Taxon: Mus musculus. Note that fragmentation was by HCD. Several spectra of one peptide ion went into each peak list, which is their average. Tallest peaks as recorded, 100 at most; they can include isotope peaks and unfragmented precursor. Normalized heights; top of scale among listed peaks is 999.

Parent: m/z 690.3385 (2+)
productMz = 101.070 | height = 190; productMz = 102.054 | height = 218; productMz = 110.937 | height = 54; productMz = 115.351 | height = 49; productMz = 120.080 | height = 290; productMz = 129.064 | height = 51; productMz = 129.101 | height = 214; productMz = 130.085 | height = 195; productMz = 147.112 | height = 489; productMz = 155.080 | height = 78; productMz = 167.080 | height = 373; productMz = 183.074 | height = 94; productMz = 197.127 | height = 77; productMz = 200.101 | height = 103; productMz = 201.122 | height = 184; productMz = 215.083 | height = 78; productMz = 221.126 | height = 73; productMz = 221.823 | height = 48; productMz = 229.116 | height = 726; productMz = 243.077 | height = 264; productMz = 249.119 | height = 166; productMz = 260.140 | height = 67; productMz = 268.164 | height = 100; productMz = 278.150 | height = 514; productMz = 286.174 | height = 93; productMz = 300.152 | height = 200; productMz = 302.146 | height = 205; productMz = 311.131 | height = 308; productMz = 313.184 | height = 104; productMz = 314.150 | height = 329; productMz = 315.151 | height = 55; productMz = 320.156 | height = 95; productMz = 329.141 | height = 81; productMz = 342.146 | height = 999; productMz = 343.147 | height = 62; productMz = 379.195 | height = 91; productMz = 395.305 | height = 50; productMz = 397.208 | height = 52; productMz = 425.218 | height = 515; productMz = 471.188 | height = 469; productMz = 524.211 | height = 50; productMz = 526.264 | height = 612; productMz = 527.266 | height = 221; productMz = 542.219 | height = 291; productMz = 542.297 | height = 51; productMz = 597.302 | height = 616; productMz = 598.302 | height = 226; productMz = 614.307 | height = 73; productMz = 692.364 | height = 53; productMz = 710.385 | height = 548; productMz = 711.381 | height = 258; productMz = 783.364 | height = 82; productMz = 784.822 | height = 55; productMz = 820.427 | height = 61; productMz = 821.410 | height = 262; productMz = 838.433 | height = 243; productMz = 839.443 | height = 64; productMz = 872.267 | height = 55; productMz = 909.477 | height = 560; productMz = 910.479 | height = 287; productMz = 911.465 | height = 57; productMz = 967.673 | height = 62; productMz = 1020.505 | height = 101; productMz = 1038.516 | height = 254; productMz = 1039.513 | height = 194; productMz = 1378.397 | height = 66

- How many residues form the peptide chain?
  The peptide has 12 residues.

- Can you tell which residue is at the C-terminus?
  Residue: lysine (K).

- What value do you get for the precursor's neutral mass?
  1378.662 Da, calculated as (m/z − 1.00728) × 2.

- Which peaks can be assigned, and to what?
  342.146 = b3 | 229.116 = int(VE) | 597.302 = y5 | 526.264 = y4 | 909.477 = y8 | 710.385 = y6 | 425.218 = y3 | 278.150 = y2 | 147.112 = y1 | 471.188 = b4 | 314.150 = a3 | 311.131 = int(EAQ-H2O) | 542.219 = b5 | 120.080 = Imm-F | 910.479 = y8 M+1 | 243.077 = b2 | 821.410 = y7-NH3 | 711.381 = y6 M+1 | 1038.516 = y9 | 838.433 = y7 | 598.302 = y5 M+1 | 527.266 = y4 M+1 | 102.054 = Imm-E | 129.101 = y1-H2O | 302.146 = int(ATF-H2O) | 300.152 = int(VEA) | 130.085 = y1-NH3 | 1039.513 = y9 M+1 | 101.070 = Imm-Q | 201.122 = int(VE-CO) | 249.119 = int(TF) | 313.184 = int(AQL) | 200.101 = int(AQ) | 1020.505 = y9-H2O | 268.164 = int(LAT-H2O) | 320.156 = int(ATF) | 286.174 = int(LAT) | 783.364 = b7 | 329.141 = int(EAQ) | 215.083 = a2 | 221.126 = int(TF-CO) | 260.140 = y2-H2O | 839.443 = y7 M+1 | 343.147 = b3 M+1 | 820.427 = y7-H2O | 315.151 = a3 M+1 | 692.364 = y6-H2O | 524.211 = b5-H2O

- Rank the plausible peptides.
  Q[Gln->pyro-Glu]MVEAQLATFMK
Estimated confidence: confident, 99%

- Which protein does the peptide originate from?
  Protein S100-A9 (S100a9, P31725), residues 40 to 51.

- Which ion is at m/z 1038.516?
  Peak m/z 1038.516 -> y9: the last 9 residues (EAQLATFMK), charge 1+.

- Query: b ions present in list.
  b2, b3, b4, b5 and b7.